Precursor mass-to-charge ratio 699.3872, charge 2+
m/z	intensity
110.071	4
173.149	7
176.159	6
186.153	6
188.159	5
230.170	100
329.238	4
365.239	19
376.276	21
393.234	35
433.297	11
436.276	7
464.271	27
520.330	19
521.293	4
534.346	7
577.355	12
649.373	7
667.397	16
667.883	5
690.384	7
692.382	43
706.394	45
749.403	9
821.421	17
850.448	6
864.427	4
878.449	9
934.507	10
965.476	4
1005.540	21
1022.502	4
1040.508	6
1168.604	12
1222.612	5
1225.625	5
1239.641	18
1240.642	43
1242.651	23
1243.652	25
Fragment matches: 376.276 is y1; 433.297 is y2; 520.330 is y3; 649.373 is y4; 706.394 is y5; 821.421 is y6; 934.507 is y7; 1005.540 is y8; 393.234 is b1; 464.271 is b2; 577.355 is b3; 692.382 is b4; 749.403 is b5; 878.449 is b6; 965.476 is b7; 1022.502 is b8; 365.239 is a1; 436.276 is a2; 850.448 is a6; 690.384 is precursor-18^2; 230.170 is whole tag
Top candidate: (tmt)-YALDGESGK(tmt), probability 0.99
PTMs: a TMT 6/10/11-plex tag on the N-terminus and a TMT 6/10/11-plex tag on K9
Formula: C56[13C]8H102N12[15N]2O20
Calculated monoisotopic mass: 1396.7604 Da
Explained intensity: 68%
Cleavage: one end was not made by the enzyme
Stretches of unproven order: none

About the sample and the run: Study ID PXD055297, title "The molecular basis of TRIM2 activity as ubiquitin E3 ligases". Species in the dataset: Homo sapiens and Mus musculus. Peptides were produced with trypsin as the protease. How were the ions fragmented? By HCD.